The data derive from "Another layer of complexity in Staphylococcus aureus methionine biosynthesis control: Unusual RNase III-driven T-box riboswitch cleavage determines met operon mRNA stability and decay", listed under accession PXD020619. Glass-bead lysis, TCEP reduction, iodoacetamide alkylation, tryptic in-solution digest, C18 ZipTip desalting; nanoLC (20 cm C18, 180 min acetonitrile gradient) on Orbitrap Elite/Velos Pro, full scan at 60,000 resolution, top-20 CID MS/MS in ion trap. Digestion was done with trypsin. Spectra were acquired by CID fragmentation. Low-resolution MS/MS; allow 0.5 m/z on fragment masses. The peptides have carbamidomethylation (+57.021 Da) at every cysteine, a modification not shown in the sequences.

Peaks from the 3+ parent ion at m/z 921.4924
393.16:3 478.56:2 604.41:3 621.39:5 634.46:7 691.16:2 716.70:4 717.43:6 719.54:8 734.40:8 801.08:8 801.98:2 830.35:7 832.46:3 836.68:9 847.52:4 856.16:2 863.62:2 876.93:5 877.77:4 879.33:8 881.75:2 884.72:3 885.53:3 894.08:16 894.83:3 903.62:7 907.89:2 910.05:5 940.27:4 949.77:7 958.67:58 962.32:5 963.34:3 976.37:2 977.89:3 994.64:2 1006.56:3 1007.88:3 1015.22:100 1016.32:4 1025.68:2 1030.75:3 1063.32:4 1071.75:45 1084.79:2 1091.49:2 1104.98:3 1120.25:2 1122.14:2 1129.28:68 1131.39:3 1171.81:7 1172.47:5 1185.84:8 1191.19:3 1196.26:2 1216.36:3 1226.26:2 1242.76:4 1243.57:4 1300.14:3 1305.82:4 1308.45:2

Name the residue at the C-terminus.
K (lysine).

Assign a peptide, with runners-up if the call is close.
YDNLDIIEDAYGINLRPLLTLAEK
Probability correct: 99%

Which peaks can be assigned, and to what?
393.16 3 b3+
478.56 2 ?
604.41 3 ?
621.39 5 b5+
634.46 7 ?
691.16 2 y12++
716.70 4 ?
717.43 6 b6-NH3+
719.54 8 y13++
734.40 8 b6+
801.08 8 y14++
801.98 2 ?
830.35 7 ?
832.46 3 ?
836.68 9 y15++
847.52 4 b7+
856.16 2 ?
863.62 2 ?
876.93 5 ?
877.77 4 ?
879.33 8 ?
881.75 2 ?
884.72 3 y8+
885.53 3 ?
894.08 16 y16++
894.83 3 ?
903.62 7 ?
907.89 2 ?
910.05 5 ?
940.27 4 ?
949.77 7 ?
958.67 58 y17++
962.32 5 ?
963.34 3 ?
976.37 2 ?
977.89 3 ?
994.64 2 ?
1006.56 3 ?
1007.88 3 ?
1015.22 100 y18++
1016.32 4 ?
1025.68 2 ?
1030.75 3 ?
1063.32 4 ?
1071.75 45 y19++
1084.79 2 ?
1091.49 2 b9+
1104.98 3 ?
1120.25 2 ?
1122.14 2 ?
1129.28 68 y20++
1131.39 3 ?
1171.81 7 ?
1172.47 5 ?
1185.84 8 y21++
1191.19 3 ?
1196.26 2 ?
1216.36 3 ?
1226.26 2 ?
1242.76 4 y22++
1243.57 4 ?
1300.14 3 ?
1305.82 4 ?
1308.45 2 ?

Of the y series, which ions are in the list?
y8, y12, y13, y14, y15, y16, y17, y18, y19, y20, y21 and y22.